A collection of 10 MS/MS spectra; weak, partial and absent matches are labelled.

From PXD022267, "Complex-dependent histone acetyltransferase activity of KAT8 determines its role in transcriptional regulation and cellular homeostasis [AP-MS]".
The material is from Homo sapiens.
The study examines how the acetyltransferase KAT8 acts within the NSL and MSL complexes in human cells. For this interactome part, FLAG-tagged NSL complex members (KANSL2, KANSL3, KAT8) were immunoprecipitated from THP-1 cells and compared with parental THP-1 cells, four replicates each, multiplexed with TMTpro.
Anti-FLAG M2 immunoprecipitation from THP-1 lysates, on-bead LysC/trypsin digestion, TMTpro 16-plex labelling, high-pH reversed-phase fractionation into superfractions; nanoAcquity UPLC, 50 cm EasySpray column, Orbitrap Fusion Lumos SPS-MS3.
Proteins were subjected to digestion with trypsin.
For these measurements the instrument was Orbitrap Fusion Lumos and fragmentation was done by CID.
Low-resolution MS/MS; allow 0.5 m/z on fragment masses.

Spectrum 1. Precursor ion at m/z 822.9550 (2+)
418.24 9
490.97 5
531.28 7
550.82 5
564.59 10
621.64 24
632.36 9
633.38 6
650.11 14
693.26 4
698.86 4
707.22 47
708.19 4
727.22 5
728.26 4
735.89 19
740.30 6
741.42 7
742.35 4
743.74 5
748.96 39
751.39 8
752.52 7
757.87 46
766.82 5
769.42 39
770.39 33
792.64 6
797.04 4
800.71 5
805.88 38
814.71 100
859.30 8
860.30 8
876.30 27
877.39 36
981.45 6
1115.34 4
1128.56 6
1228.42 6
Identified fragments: y8 (876.30); b1 (418.24); b2 (531.28); b3 (632.36); b4 (769.42); b7^2+ (564.59); b9^2+ (650.11); b11^2+ (757.87); y8-17 (859.30); b4-18 (751.39); a4 (741.42); parent-17^2+ (814.71)
Putative IDs:
#1 [+304.2071]-IITHPNFNGNTL: 99%
Mods: a TMTpro tag on the N-terminus; Formula: C68[13C]7H118N18[15N]2O21; Source protein: Trypsin (P00761); Organism: Sus scrofa

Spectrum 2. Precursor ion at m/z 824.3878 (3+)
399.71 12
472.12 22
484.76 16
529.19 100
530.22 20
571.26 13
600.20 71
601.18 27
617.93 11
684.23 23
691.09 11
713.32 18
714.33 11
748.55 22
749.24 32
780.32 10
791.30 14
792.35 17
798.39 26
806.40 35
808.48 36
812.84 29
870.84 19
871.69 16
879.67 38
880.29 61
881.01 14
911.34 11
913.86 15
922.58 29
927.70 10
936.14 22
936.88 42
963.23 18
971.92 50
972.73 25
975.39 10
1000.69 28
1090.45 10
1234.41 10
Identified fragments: y4 (472.12); y5 (529.19); y6 (600.20); y7 (713.32); y9 (975.39); y10 (1090.45); b2 (571.26); b3 (684.23); b4 (798.39); b4^2+ (399.71); b5 (911.34); b6^2+ (484.76); b8 (1234.41); b8^2+ (617.93); b9^2+ (691.09); b10^2+ (749.24); b12^2+ (880.29); b13^2+ (936.88); b14^2+ (971.92); b15^2+ (1000.69); b4-18 (780.32); b12-18^2+ (870.84); y5 isotope (530.22); y6 isotope (601.18); y7 isotope (714.33)
Putative IDs:
#1 [+304.2071]-EHINLGC[+47.9847]DM[+15.9949]DFDIAGPSIR: 85%
Mods: a TMTpro tag on the N-terminus, trioxidation on C7 and oxidation on M9; Formula: C97[13C]7H164N26[15N]2O37S2; Source protein: Non-selective voltage-gated ion channel VDAC1 (VDAC1, P21796); Organism: Homo sapiens

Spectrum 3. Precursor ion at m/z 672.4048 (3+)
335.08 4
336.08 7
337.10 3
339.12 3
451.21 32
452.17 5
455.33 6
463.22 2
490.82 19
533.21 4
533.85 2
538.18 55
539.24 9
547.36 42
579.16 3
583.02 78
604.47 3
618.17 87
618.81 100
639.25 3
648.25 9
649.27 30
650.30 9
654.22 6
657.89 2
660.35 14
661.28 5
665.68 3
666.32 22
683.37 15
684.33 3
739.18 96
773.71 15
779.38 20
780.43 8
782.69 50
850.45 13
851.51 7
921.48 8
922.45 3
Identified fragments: y1 (451.21); y2 (538.18); y4 (779.38); y5 (850.45); y6 (921.48); b3 (683.37); b4 (780.43); b5^2+ (455.33); b6^2+ (490.82); b7^2+ (547.36); b8^2+ (583.02); b9^2+ (618.81); b11^2+ (739.18); b12^2+ (782.69); y3-18 (648.25); y3-17 (649.27); y2 isotope (539.24); y3-17 isotope (650.30); b3 isotope (684.33); y5 isotope (851.51); y6 isotope (922.45)
Putative IDs:
#1 [+304.2071]-QLHPEAIAAIQSK[+304.2071] at M+1: 99%
Mods: a TMTpro tag on the N-terminus and a TMTpro tag on K13; Formula: C78[13C]14H154N20[15N]4O25; Source protein: Microspherule protein 1 (MCRS1, Q96EZ8); Organism: Homo sapiens

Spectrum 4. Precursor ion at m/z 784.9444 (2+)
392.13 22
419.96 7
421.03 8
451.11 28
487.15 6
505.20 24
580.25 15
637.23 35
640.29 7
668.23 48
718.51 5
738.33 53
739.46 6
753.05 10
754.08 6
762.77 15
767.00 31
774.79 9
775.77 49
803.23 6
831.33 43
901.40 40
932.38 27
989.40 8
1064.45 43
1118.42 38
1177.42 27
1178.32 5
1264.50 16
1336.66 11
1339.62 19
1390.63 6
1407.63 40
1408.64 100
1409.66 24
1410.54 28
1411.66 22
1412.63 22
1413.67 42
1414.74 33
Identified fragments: y2 (580.25); y3 (637.23); y4 (738.33); y5 (901.40); y6 (1064.45); y7 (1177.42); b1 (392.13); b2 (505.20); b3 (668.23); b4 (831.33); b5 (932.38); b6 (989.40); b7 (1118.42); b2-18 (487.15); a3 (640.29); a4 (803.23); y1 or y5^2+ (451.11); parent-18^2+ (775.77); y4 isotope (739.46); y7 isotope (1178.32)
Putative IDs:
#1 [+304.2071]-SLYYTGEK[+304.2071]: 99%
Mods: a TMTpro tag on the N-terminus and a TMTpro tag on K8; Formula: C60[13C]14H115N11[15N]4O21; Source protein: Nucleolin (NCL, P19338); Organism: Homo sapiens

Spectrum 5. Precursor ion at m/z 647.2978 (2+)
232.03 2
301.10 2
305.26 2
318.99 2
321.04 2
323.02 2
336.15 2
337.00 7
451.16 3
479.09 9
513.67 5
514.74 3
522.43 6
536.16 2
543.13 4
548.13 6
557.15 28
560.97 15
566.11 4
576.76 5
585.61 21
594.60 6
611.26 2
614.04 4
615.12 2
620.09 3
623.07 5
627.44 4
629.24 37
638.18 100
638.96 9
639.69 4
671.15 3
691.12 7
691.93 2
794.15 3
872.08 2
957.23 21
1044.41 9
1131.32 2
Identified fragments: y4 (337.00); y6 (557.15); y7 (614.04); y8 (671.15); b3 (536.16); b4 (623.07); b7 (794.15); b8 (957.23); b9 (1044.41); b10 (1131.32); y3-18 (232.03); y4-18 (318.99); parent-18^2+ (638.18); y7 isotope (615.12)
Putative IDs:
#1 [+304.2071]-GSSSGGGYSSGS: 99%
Mods: a TMTpro tag on the N-terminus; Formula: C45[13C]7H81N13[15N]2O23; Source protein: Keratin, type II cytoskeletal 2 epidermal (KRT2, P35908); Organism: Homo sapiens

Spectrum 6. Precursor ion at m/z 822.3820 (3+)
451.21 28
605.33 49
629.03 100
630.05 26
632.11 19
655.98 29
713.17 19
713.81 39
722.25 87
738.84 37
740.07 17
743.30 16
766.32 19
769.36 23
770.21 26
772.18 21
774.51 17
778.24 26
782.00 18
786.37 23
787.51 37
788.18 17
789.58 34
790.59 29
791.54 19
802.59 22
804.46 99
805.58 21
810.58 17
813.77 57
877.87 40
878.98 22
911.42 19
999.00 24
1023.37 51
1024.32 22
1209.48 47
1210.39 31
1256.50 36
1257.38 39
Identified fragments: y11 (1256.50); y11^2+ (629.03); y12^2+ (722.25); y13^2+ (778.24); b8 (1023.37); b9 (1209.48); b12^2+ (738.84); y13-18^2+ (769.36); a2 (451.21); parent-98^3+ (789.58); b8 isotope (1024.32); b9 isotope (1210.39)
Putative IDs:
#1 [+304.2071]-SSATSGDIWPGLSAYDNS[+79.9663]PR: 45%
#2 [+304.2071]-SSATSGDIWPGLS[+79.9663]AYDNSPR: 10%

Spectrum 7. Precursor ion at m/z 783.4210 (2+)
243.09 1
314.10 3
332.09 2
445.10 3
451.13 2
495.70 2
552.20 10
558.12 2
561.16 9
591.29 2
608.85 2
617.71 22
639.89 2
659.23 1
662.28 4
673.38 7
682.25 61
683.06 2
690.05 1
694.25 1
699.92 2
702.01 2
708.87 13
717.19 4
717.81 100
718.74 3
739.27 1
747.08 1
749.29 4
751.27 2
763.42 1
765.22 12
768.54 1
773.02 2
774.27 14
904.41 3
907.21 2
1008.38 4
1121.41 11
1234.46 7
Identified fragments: y3 (332.09); y4 (445.10); y9 (904.41); b4 (662.28); b5 (749.29); b7 (907.21); b8 (1008.38); b9 (1121.41); b10 (1234.46); y3-18 (314.10); parent-18^2+ (774.27)
Putative IDs:
#1 [+304.2071]-DGNASGTTLLEAL: 90%
Mods: a TMTpro tag on the N-terminus; Formula: C60[13C]7H113N15[15N]2O25

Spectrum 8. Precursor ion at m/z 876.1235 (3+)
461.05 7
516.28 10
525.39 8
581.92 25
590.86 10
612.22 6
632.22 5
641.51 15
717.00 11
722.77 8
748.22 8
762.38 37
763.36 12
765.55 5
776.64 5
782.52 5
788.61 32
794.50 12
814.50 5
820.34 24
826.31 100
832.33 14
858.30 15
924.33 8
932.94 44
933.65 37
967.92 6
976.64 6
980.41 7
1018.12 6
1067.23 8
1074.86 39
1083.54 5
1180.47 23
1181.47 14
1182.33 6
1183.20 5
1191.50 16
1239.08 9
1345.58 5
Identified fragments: y4 (461.05); y12 (1345.58); b4 (748.22); b6 (980.41); b7 (1067.23); b8 (1180.47); b8^2+ (590.86); b9^2+ (641.51); b12^2+ (820.34); b14^2+ (932.94); b15^2+ (976.64); b17^2+ (1083.54); b19^2+ (1191.50); y8-17 (858.30); b16-18^2+ (1018.12); b17-18^2+ (1074.86); y7 or b11^2+ (762.38); b14-18^2+ or b14-17^2+ (924.33); b20-18^2+ or b20-17^2+ (1239.08); b8 isotope (1181.47)
Putative IDs:
#1 [+304.2071]-DLSQMTSITQNDIISTLQSLN: 90%
Mods: a TMTpro tag on the N-terminus; Formula: C104[13C]7H189N27[15N]2O41S; Source protein: Histone acetyltransferase KAT8 (KAT8, Q9H7Z6); Organism: Homo sapiens

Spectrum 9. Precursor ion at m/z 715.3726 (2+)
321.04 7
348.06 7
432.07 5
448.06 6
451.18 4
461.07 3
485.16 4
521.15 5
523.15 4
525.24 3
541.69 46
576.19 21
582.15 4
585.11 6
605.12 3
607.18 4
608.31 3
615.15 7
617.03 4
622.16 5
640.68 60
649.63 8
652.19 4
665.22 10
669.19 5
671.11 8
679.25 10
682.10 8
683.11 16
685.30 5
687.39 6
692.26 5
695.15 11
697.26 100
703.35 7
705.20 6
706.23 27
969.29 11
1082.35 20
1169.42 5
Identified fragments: y3 (348.06); y4 (461.07); b2 (523.15); b3 (652.19); b6 (969.29); b7 (1082.35); b8 (1169.42); parent-18^2+ (706.23)
Putative IDs:
#1 [+304.2071]-FAESTEISEL: 80%

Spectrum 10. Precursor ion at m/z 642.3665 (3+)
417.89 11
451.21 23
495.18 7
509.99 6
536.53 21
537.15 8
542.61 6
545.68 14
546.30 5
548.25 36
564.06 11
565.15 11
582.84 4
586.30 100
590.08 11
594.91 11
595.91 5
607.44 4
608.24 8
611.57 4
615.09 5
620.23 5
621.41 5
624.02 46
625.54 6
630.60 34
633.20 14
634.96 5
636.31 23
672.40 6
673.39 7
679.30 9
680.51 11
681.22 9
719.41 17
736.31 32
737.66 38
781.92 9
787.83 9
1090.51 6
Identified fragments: y1 (451.21); y3 (679.30); y4 (736.31); y8^2+ (582.84); b6^2+ (495.18); b7 (1090.51); b7^2+ (545.68); b9^2+ (624.02); b10^2+ (681.22); b11^2+ (737.66); y2-17 (548.25); y4-17 (719.41); b8-18^2+ (586.30); parent-18^3+ (636.31)
Putative IDs:
#1 [+304.2071]-DQ[+0.9840]IVDLTVGNNK[+304.2071]: 70%